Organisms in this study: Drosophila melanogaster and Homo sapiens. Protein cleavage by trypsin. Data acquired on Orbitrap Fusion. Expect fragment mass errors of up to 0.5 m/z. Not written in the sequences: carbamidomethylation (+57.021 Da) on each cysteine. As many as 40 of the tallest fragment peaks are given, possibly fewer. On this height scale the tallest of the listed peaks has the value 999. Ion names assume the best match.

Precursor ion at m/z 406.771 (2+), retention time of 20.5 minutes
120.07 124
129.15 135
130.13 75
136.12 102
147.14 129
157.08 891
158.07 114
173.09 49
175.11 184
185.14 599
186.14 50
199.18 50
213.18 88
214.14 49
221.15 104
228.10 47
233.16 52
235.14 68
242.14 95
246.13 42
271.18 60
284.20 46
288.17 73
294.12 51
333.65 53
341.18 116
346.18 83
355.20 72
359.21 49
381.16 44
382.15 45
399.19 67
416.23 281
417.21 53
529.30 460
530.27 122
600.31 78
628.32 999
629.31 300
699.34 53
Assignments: a2 at 157.08, y1 at 175.11, b2 at 185.14, y2-NH3 at 271.18, b3 at 284.20, y2 at 288.17, y3-NH3 at 399.19, y3 at 416.23, y3 isotope at 417.21, y4 at 529.30, y4 isotope at 530.27, y5 at 628.32, y5 isotope at 629.31
Putative IDs:
#1 AIVIQLR, probable, 85%
Mods: none
Chemical formula: C37H69N11O9
Monoisotopic mass: 811.5280 Da
Bonds covered: 5 of 6
Order not fixed by the main ion series: A1-I2